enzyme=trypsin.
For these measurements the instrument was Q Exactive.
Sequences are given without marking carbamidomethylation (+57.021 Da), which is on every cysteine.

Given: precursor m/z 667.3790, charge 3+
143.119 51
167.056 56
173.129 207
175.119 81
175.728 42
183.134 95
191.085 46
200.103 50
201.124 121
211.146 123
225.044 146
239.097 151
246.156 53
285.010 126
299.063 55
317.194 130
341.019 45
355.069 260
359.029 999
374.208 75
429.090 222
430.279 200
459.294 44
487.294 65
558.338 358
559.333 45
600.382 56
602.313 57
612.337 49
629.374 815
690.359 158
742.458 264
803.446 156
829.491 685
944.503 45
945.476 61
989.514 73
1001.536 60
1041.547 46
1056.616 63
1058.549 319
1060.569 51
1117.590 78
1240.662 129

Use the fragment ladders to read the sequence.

Neutral mass 1999.115 Da (precursor m/z 667.3790, 3+).

Take water plus a proton (19.018) as the start and read the y series from the C-terminus:
y1 175.119: +156.101 = R
y2 246.156: +71.037 = A
y3 317.194: +71.038 = A
y4 430.279: +113.085 = L/I
y5 558.338: +128.059 = Q
y6 629.374: +71.036 = A
y7 742.458: +113.084 = L/I
y8 829.491: +87.033 = S
y 1056.616: +227.125 = tentatively A + R, or L/I + N, or Q + V, order unknown
Mass difference, last y ion to MH+: 943.51 = residues not identified by this step

b series (read from the N-terminus; start 1.007, a proton):
b2 211.146: +210.139 = tentatively L/I + P, order unknown
b4 487.294: +276.148 = tentatively L/I + Y, order unknown
b5 600.382: +113.088 = L/I
b 944.503: +344.121 = residues not identified by this step
b 1001.536: +57.033 = G
b 1058.549: +57.013 = G

Given the precursor mass, the b ion at 1058.549 and the y ion at 829.491 break bonds that are 113.09 apart: L/I

Together the steps give [210.139 Da][276.148 Da]L[344.121 Da]GGLSLAQLAAR, with each open stretch written as its mass. Leu and Ile weigh the same, so both are written L.

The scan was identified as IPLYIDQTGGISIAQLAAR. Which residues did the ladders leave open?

210.139 = IP (calculated 210.137)
276.148 = LY (calculated 276.147)
344.121 = DQT (calculated 344.133)
The whole peptide comes to 1999.110 Da, against 1999.115 measured.

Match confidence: 0.99
Peak labels:
175.119 y1
246.156 y2
317.194 y3
430.279 y4
558.338 y5
629.374 y6
742.458 y7
829.491 y8
1056.616 y11
211.146 b2
487.294 b4
600.382 b5
944.503 b8
1001.536 b9
1058.549 b10
1240.662 b12-H2O
459.294 a4
173.129 internal-IS-CO
200.103 internal-AQ
201.124 internal-IS
374.208 internal-PLY